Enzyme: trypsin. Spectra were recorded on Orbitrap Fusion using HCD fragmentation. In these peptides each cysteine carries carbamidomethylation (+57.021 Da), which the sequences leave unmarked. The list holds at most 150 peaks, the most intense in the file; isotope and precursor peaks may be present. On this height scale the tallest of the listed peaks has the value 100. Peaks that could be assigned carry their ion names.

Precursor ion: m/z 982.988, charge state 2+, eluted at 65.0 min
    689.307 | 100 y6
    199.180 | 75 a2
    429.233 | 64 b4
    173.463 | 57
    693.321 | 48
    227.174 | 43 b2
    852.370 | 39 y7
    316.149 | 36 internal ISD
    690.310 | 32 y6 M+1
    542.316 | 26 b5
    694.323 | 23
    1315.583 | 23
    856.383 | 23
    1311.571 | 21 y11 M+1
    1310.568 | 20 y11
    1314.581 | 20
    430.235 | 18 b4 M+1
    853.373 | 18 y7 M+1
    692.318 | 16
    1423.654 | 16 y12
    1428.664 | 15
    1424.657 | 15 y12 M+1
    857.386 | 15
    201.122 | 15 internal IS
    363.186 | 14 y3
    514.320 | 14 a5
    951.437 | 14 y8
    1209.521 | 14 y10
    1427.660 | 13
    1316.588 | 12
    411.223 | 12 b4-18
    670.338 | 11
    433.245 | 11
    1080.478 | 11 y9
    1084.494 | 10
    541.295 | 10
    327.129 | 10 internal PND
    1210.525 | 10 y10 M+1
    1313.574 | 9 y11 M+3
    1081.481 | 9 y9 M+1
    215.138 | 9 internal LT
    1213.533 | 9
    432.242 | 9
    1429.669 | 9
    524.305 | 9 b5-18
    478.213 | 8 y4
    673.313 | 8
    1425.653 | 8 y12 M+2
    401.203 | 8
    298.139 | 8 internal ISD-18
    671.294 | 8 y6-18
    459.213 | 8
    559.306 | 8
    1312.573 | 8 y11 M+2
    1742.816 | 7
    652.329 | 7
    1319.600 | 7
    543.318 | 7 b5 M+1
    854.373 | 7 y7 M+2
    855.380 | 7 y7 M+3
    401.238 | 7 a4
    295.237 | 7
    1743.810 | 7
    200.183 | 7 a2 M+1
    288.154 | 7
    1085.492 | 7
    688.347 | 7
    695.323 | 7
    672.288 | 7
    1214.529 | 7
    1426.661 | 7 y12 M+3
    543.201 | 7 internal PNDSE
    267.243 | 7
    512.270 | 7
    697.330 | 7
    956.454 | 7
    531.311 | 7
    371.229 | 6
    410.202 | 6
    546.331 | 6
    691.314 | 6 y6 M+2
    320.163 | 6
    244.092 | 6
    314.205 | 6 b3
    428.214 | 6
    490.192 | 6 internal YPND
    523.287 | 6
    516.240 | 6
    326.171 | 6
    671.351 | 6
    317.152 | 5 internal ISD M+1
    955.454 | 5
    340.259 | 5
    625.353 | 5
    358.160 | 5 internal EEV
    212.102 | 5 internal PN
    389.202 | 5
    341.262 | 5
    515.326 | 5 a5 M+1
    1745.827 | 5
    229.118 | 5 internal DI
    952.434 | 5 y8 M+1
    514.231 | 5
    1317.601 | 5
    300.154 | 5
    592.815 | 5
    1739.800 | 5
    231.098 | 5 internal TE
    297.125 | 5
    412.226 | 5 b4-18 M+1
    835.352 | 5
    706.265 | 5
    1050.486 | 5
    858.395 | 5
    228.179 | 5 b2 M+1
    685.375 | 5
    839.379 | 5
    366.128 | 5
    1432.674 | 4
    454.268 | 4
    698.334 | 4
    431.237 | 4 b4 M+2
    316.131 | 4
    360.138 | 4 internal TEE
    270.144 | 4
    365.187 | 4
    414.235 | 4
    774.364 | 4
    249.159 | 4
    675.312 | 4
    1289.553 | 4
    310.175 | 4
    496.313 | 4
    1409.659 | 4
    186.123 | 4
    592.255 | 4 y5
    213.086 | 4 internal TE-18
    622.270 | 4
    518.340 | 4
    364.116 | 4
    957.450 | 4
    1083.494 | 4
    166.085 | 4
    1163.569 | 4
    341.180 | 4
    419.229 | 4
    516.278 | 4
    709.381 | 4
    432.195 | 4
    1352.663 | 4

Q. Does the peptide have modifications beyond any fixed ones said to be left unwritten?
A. No reportable modification.

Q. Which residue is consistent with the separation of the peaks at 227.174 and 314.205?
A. Observed 87.031, residue mass 87.032, matched to serine (S).

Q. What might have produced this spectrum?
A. LISDILTEEVYPNDSEK, probability 0.99

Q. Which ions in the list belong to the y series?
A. y3, y4, y5, y6, y7, y8, y9, y10, y11 and y12.

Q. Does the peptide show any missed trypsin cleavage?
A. None.

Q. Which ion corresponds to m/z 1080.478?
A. m/z 1080.478 is assigned as y9, that is, the last 9 residues (EVYPNDSEK), charge 1+.

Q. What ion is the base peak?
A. What appears at m/z 689.307 is y6, namely the last 6 residues (PNDSEK), charge 1+.